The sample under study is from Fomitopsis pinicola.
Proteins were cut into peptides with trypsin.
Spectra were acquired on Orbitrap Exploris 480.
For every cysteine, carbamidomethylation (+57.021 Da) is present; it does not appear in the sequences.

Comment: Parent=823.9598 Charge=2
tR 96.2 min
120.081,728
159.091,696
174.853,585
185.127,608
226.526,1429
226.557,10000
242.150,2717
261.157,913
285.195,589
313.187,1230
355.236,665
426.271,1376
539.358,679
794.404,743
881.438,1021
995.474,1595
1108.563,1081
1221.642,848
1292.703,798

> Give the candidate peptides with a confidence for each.
GALLALLNSASFVEGGK
Conf.: 0.99
Lower-ranked matches: -

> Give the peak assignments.
120.08 [immonium F], 185.13 [int. AL], 242.15 [b3], 261.16 [y3], 355.24 [b4], 426.27 [b5], 539.36 [b6], 794.40 [y8], 881.44 [y9], 995.47 [y10], 1108.56 [y11], 1221.64 [y12], 1292.70 [y13]